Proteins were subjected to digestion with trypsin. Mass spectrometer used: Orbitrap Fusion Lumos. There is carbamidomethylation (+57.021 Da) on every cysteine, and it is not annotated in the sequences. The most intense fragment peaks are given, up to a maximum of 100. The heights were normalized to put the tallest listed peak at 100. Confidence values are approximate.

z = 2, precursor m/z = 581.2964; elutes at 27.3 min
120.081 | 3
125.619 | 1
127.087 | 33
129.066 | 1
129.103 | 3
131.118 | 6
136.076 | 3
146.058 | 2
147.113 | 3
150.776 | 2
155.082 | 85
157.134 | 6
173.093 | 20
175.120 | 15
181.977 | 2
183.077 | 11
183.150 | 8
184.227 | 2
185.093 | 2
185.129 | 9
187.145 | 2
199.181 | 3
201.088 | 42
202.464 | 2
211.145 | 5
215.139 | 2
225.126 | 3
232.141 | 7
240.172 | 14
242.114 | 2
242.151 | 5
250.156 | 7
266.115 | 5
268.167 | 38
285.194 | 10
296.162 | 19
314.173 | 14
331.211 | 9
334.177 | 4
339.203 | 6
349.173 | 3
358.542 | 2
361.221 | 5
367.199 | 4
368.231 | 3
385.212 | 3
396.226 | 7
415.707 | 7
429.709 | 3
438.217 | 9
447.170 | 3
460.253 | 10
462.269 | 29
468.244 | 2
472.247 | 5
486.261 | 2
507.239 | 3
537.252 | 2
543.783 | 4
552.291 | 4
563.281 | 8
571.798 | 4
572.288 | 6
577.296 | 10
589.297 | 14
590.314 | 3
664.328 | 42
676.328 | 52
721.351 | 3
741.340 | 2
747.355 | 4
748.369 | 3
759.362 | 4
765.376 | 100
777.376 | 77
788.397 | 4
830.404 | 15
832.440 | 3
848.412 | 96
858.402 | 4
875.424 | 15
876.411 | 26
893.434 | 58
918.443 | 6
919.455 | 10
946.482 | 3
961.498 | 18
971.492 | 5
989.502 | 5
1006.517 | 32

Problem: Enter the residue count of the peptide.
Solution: Length: 11 residues.

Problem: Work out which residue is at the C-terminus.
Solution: Arginine [R].

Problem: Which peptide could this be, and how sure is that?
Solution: EAIATSEEVGR
Assignment confidence: 99%

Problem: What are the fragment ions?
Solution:
m/z 173.093: a2
m/z 175.120: y1
m/z 183.077: b2-H2O
m/z 201.088: b2
m/z 232.141: y2
m/z 296.162: b3-H2O
m/z 314.173: b3
m/z 331.211: y3
m/z 367.199: b4-H2O
m/z 385.212: b4
m/z 415.707: y8-H2O²⁺
m/z 460.253: y4
m/z 468.244: b5-H2O
m/z 472.247: y9-H2O²⁺
m/z 486.261: b5
m/z 572.288: precursor-H2O²⁺
m/z 589.297: y5
m/z 676.328: y6
m/z 759.362: y7-H2O
m/z 777.376: y7
m/z 830.404: y8-H2O
m/z 848.412: y8
m/z 961.498: y9

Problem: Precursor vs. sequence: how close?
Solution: Error in ppm: +9.4 (calculated m/z 581.2909).

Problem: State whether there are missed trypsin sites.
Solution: Missed cleavages: none.

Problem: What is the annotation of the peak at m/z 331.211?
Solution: The peak at m/z 331.211 is assigned to y3, which represents the last 3 residues (VGR), charge 1+.